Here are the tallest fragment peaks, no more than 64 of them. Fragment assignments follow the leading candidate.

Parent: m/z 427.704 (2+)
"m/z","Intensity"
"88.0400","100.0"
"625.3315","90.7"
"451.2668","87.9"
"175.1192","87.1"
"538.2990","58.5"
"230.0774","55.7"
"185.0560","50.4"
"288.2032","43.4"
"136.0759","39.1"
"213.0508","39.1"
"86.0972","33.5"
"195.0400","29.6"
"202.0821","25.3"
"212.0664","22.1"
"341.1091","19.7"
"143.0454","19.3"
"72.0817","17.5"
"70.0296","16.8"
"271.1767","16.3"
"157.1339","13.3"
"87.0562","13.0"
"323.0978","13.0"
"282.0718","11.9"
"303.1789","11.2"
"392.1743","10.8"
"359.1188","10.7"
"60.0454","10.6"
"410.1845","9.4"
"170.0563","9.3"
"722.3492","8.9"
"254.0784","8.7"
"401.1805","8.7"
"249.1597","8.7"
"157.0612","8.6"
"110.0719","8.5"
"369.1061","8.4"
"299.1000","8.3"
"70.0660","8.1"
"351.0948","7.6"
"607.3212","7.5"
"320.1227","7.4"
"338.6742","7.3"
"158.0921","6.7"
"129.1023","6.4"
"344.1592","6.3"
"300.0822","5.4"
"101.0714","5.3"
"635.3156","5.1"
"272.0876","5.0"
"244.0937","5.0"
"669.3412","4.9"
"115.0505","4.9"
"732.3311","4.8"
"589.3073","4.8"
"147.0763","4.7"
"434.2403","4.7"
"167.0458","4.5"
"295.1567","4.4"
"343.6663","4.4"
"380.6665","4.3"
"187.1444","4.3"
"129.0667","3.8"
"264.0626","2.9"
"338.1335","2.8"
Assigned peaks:
m/z 175.1192: y1
m/z 288.2032: y2
m/z 451.2668: y3
m/z 538.2990: y4
m/z 625.3315: y5
m/z 230.0774: b2
m/z 158.0921: y1-NH3
m/z 271.1767: y2-NH3
m/z 434.2403: y3-NH3
m/z 607.3212: y5-H2O
m/z 722.3492: y6-NH3
m/z 212.0664: b2-H2O
m/z 213.0508: b2-NH3
m/z 299.1000: b3-H2O
m/z 300.0822: b3-NH3
m/z 88.0400: a1
m/z 202.0821: a2
m/z 320.1227: internal SSY-H2O
m/z 338.1335: internal SSY
m/z 60.0454: imm(S)
m/z 86.0972: imm(L/I)
m/z 87.0562: imm(N)
m/z 136.0759: imm(Y)
ID: DNSSYIR
Confidence: firm
Elemental formula: C35H55N11O14
Calculated mass: 853.3930 Da
Matched intensity: 66%
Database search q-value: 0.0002
Protein match: DUF1302 domain-containing protein (MXAN_2659, Q1D8Z5)
Protein positions: 115-121
Neutral mass: 853.393 Da

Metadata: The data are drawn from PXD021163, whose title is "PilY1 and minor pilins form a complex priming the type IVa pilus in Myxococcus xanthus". The analysed material came from Myxococcus xanthus DK 1622. Conditions of this sample: strain: DK1622 derivative. Enzymatic digestion was performed using trypsin. The instrument was Q Exactive.